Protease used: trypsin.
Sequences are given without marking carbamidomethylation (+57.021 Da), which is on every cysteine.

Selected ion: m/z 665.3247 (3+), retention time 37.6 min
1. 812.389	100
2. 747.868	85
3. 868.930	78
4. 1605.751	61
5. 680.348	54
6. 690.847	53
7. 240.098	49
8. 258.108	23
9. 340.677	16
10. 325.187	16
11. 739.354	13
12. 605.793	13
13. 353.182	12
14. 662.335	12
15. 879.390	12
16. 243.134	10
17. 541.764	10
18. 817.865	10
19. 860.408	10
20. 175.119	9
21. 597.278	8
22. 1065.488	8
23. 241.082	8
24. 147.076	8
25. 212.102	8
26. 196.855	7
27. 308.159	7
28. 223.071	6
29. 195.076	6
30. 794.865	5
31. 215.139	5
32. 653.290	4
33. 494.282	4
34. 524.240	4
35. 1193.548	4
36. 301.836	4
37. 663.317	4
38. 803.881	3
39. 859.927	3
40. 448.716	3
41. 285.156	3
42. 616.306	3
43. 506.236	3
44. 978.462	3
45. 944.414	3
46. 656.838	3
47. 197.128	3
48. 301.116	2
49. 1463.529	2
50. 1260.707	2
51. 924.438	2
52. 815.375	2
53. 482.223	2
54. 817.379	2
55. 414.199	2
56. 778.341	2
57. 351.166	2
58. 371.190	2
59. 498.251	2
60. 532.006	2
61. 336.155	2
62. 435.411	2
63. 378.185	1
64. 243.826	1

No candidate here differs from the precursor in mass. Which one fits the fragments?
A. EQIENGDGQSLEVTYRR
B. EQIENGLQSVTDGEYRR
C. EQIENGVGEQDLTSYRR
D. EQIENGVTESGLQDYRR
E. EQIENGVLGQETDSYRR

Candidate B: EQIENGLQSVTDGEYRR.

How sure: 0.99
Peak labels: y1 (175.12) | int IE-CO (215.14) | b2-H2O (240.10) | b2-NH3 (241.08) | int IE (243.13) | b2 (258.11) | int NGL (285.16) | int ENG (301.12) | y5++ (340.68) | b3-H2O (353.18) | b3 (371.19) | int IENG (414.20) | y7++ (448.72) | b4-H2O (482.22) | y3 (494.28) | y8++ (498.25) | int GEYR (506.24) | y9++ (541.76) | y10-NH3++ (597.28) | y10++ (605.79) | b6-H2O (653.29) | y11++ (662.34) | y5-NH3 (663.32) | y5 (680.35) | y12++ (690.85) | y13-NH3++ (739.35) | y13++ (747.87) | y6-NH3 (778.34) | y14-NH3++ (803.88) | y14++ (812.39) | y15-H2O++ (859.93) | y15++ (868.93) | y7-NH3 (879.39) | y16-NH3++ (924.44) | y8-NH3 (978.46) | y9-NH3 (1065.49) | y10-NH3 (1193.55) | y14-H2O (1605.75)